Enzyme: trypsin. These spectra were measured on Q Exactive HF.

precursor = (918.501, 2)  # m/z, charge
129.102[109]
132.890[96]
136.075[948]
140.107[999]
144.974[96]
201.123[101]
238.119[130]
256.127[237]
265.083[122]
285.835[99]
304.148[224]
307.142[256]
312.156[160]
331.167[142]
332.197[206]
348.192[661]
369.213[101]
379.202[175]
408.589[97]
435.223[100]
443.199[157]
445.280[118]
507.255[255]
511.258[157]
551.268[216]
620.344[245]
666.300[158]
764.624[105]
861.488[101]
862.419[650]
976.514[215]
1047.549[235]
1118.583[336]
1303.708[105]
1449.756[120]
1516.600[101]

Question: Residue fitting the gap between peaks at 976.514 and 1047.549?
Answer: Observed difference: 71.035. Matching residue: alanine (A). Residue mass: 71.037.

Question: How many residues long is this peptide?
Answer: A total of 16 residues.

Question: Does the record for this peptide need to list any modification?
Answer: Modified: yes (propionylation on K6).

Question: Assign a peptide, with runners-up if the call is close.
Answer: {"VSSIFK[Propionyl]AADLQIQMTK": "90%"}

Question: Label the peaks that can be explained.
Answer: 348.192 -> int. SIF | 1118.583 -> y10 | 507.255 -> y4 | 620.344 -> y5 | 256.127 -> b3-H2O | 1047.549 -> y9 | 976.514 -> y8 | 379.202 -> y3 | 1449.756 -> y12 | 445.280 -> int. IFK[Propionyl] | 129.102 -> y1-H2O | 369.213 -> b4-H2O | 861.488 -> y7 | 435.223 -> int. SSIF

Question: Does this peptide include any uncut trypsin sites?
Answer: No, none.

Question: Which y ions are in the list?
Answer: y3, y4, y5, y7, y8, y9, y10 and y12.

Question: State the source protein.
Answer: Branched-chain-amino-acid aminotransferase, mitochondrial (Bcat2, O35855), residues 28 to 43; number of other genes with the same peptide: 1.

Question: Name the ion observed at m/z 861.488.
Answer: That's y7 at m/z 861.488, in other words the last 7 residues (LQIQMTK), charge 1+.